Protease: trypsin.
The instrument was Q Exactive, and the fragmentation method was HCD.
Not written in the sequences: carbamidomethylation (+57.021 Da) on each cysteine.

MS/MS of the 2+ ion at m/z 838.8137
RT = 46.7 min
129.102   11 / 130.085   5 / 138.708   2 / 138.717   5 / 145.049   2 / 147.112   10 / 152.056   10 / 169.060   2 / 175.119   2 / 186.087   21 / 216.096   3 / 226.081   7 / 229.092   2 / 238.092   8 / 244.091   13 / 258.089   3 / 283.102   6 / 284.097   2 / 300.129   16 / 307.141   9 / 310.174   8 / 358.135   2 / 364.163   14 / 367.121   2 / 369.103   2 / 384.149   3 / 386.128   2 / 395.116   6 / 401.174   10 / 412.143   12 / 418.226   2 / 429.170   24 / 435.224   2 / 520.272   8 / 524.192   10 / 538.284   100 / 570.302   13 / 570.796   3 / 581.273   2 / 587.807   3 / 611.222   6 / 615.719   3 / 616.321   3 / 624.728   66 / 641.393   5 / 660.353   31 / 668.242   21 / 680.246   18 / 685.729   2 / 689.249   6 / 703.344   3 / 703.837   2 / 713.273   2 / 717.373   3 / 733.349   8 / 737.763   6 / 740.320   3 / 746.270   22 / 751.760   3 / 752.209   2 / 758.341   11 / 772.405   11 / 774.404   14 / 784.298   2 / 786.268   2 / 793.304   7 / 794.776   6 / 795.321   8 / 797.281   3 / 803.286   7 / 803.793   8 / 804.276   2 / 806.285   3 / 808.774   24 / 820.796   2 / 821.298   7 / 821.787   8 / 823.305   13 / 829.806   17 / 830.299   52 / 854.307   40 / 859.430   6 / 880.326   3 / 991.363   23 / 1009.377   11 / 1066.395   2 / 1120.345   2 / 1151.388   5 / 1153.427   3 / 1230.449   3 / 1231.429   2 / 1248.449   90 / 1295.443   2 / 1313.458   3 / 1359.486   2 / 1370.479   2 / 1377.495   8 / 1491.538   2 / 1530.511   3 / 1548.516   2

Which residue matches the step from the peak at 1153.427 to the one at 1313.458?
Gap: 160.031 | Match: cysteine (C) with carbamidomethylation | Residue mass: 160.031

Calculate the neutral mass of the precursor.
1675.613 Da = 2 × (m/z − 1.00728).

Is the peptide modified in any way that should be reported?
No modifications to list.

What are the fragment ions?
m/z 147.112: y1
m/z 307.141: y2
m/z 364.163: y3
m/z 524.192: y4
m/z 611.222: y5
m/z 668.242: y6
m/z 797.281: y7
m/z 854.307: y8
m/z 991.363: y9
m/z 1151.388: y10
m/z 1248.449: y11
m/z 624.728: y11++
m/z 1377.495: y12
m/z 689.249: y12++
m/z 1491.538: y13
m/z 746.270: y13++
m/z 803.286: y14++
m/z 186.087: b2
m/z 300.129: b3
m/z 429.170: b4
m/z 823.305: b7
m/z 880.326: b8
m/z 1009.377: b9
m/z 1066.395: b10
m/z 1153.427: b11
m/z 1313.458: b12
m/z 1370.479: b13
m/z 1530.511: b14
m/z 129.102: y1-H2O
m/z 130.085: y1-NH3
m/z 1230.449: y11-H2O
m/z 1231.429: y11-NH3
m/z 615.719: y11-H2O++
m/z 1359.486: y12-H2O
m/z 680.246: y12-H2O++
m/z 737.763: y13-NH3++
m/z 794.776: y14-NH3++
m/z 169.060: b2-NH3
m/z 283.102: b3-NH3
m/z 412.143: b4-NH3
m/z 806.285: b7-NH3
m/z 1295.443: b12-H2O
m/z 401.174: a4
m/z 795.321: a7
m/z 829.806: precursor-H2O++
m/z 830.299: precursor-NH3++
m/z 216.096: internal-NE-CO
m/z 226.081: internal-NE-H2O
m/z 229.092: internal-NN
m/z 244.091: internal-NE
m/z 258.089: internal-PC
m/z 358.135: internal-NNE
m/z 803.793: y14++ iso1

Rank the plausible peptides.
ANNEPCHGEGSCGCK
Probability correct: 99%

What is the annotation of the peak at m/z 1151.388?
The peak at m/z 1151.388 is the ion y10, which here means the last 10 residues (CHGEGSCGCK), charge 1+.

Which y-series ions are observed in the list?
y1, y2, y3, y4, y5, y6, y7, y8, y9, y10, y11, y12, y13 and y14.